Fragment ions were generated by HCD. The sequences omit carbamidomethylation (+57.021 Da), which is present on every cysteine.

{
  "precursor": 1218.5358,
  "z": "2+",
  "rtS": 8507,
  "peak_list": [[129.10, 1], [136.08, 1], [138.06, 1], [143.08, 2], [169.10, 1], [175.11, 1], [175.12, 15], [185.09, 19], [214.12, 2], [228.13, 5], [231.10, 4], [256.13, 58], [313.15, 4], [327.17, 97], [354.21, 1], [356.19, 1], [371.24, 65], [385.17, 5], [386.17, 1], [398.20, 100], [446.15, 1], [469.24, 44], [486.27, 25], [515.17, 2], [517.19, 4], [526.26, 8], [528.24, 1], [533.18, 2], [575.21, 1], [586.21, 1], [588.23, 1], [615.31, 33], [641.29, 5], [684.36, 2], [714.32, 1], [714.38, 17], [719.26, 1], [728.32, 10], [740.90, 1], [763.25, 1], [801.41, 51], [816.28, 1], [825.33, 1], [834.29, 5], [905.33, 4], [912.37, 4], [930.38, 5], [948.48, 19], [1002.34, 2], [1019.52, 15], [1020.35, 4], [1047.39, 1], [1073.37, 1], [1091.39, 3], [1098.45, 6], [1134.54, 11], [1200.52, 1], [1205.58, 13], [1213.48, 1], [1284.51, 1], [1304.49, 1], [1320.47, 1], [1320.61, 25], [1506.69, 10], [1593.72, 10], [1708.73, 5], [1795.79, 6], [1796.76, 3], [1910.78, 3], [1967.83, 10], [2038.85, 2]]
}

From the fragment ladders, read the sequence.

In neutral form, the 2+ precursor at m/z 1218.5358 has a mass of 2435.057 Da.

y-ion series, C-terminus onward, starting at 19.018 (water plus a proton):
y1 175.12: +156.10 = R
y3 371.24: +196.12 = possibly P + V (order not shown)
y4 486.27: +115.03 = D
y5 615.31: +129.04 = E
y6 714.38: +99.07 = V
y7 801.41: +87.03 = S
y8 948.48: +147.07 = F
y9 1019.52: +71.04 = A
y10 1134.54: +115.02 = D
y11 1205.58: +71.04 = A
y12 1320.61: +115.03 = D
y13 1506.69: +186.08 = W
y14 1593.72: +87.03 = S
y15 1708.73: +115.01 = D
y? 1967.83: +259.10 = possibly C(+57.02) + V, or M + Q (order not shown)
y? 2038.85: +71.02 = A
Last y ion to MH+: 397.21 = an open gap

b series read N-terminus first; origin at a proton (1.007):
b2 185.09: +184.08 = possibly P + S (order not shown)
b3 256.13: +71.04 = A
b4 327.17: +71.04 = A
b5 398.20: +71.03 = A
b6 469.24: +71.04 = A
b7 526.26: +57.02 = G
b8 641.29: +115.03 = D
b9 728.32: +87.03 = S
b11 930.38: +202.06 = possibly A + M, or D + S (order not shown)

That gives {184.08}AAAAGDSDSWDADAFSVED{196.12}R; these steps do not settle the rest.

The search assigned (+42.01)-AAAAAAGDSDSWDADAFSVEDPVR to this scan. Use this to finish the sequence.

(+42.01)-AA accounts for the 184.08 gap (calc. 184.085).
PV accounts for the 196.12 gap (calc. 196.121).
Its calculated mass is 2435.051 Da, and the precursor gives 2435.057.

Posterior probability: 0.99
Matched peaks:
| m/z | ion |
|---|---|
| 143.08 | AA internal |
| 175.12 | y1 |
| 185.09 | b2 |
| 214.12 | AAA internal |
| 228.13 | a3 |
| 256.13 | b3 |
| 327.17 | b4 |
| 354.21 | y3-NH3 |
| 371.24 | y3 |
| 398.20 | b5 |
| 469.24 | b6 |
| 486.27 | y4 |
| 526.26 | b7 |
| 615.31 | y5 |
| 641.29 | b8 |
| 714.38 | y6 |
| 728.32 | b9 |
| 801.41 | y7 |
| 825.33 | b10-H2O |
| 912.37 | b11-H2O |
| 930.38 | b11 |
| 948.48 | y8 |
| 1019.52 | y9 |
| 1098.45 | b12-H2O |
| 1134.54 | y10 |
| 1205.58 | y11 |
| 1213.48 | b13-H2O |
| 1284.51 | b14-H2O |
| 1320.61 | y12 |
| 1506.69 | y13 |
| 1593.72 | y14 |
| 1708.73 | y15 |
| 1795.79 | y16 |
| 1967.83 | y18 |
| 2038.85 | y19 |